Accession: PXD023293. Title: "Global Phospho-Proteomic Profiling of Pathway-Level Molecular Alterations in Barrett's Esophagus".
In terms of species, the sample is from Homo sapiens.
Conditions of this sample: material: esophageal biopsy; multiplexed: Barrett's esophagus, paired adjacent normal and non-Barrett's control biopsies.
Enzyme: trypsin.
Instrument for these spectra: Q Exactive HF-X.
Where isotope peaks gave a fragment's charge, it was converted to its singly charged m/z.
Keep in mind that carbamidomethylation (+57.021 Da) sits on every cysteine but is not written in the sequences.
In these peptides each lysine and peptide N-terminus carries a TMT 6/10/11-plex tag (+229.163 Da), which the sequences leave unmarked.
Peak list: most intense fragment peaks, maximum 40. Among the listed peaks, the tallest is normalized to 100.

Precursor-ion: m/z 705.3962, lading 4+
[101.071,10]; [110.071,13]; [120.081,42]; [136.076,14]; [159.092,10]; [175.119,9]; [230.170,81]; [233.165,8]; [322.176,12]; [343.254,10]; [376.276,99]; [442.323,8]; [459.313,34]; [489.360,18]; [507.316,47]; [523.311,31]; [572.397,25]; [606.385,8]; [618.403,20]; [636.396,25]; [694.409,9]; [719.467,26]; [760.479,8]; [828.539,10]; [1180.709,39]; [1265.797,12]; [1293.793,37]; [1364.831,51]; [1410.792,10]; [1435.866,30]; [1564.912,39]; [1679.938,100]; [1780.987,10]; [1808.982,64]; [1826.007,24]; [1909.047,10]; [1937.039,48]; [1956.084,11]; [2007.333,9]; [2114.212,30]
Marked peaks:
376.28 → y1+ +K
523.31 → y2+ +M[Oxidation]
636.40 → y3+ +L
343.25 → b1+ +L
442.32 → b2+ +V
694.41 → b4+ +HD
1180.71 → b6+ +KE
1293.79 → b7+ +L
1364.83 → b8+ +A
1435.87 → b9+ +A
1564.91 → b10+ +E
1679.94 → b11+ +D
1808.98 → b12+ +E
1937.04 → b13+ +Q
459.31 → y2-CH4SO+
572.40 → y3-CH4SO+
719.47 → y4-CH4SO+
1265.80 → a7+
1780.99 → a12+
1909.05 → a13+
101.07 → immonium Q
110.07 → immonium H
120.08 → immonium F
230.17 → intact tag
Rank 1: LVHDKELAAEDEQVFLM[Oxidation]K, very high, 99%
Mods: oxidation on M17
Elemental formula: C118[13C]12H211N26[15N]3O37S
Calculated mass: 2817.5555 Da
Mass error: +0.1 ppm
Backbone bonds with an ion: 14 of 17
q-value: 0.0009
Species: Homo sapiens
Observed mass: 2817.556 Da